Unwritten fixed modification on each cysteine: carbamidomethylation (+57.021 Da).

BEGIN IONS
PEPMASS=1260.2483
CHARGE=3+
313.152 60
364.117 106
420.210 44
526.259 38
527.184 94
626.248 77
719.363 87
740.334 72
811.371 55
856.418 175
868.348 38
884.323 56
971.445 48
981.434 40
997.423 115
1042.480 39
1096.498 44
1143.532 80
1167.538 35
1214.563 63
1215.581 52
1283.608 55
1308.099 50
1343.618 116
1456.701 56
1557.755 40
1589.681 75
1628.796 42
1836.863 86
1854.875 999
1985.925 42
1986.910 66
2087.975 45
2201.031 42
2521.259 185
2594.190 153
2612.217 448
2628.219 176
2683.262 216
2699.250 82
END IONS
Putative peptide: DTM[Oxidation]YVEELVAPNTVNTMPEATLEATADHGEITGDK
Estimated confidence: high, 99%
Modified residues: oxidation on M3
Chemical formula: C159H252N40O62S2
Theoretical neutral mass: 3777.7237 Da
Cleavages seen: 21 of 34
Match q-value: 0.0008
Protein's organism: Streptomyces rimosus
Precursor neutral mass: 3777.723 Da
Ion assignments: y4 420.21, y7 719.36, y8 856.42, y9 971.45, y10 1042.48, y11 1143.53, y12 1214.56, y13 1343.62, y14 1456.70, y15 1557.76, y16 1628.80, y18 1854.88, y19 1985.93, y21 2201.03, y25 2612.22, y26 2683.26, b3 364.12, b4 527.18, b5 626.25, b7 884.32, b8 997.42, b9 1096.50, b10 1167.54, y18-H2O 1836.86, y25-H2O 2594.19, internal PNT 313.15

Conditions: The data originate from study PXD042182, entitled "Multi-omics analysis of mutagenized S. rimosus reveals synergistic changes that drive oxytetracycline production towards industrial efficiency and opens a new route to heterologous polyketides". Organism: Streptomyces rimosus subsp. rimosus. Recorded for this sample: material: cells. Cleaved with trypsin. Instrument for these spectra: Q Exactive HF. Charge deconvolution was applied to those fragments whose charge was readable.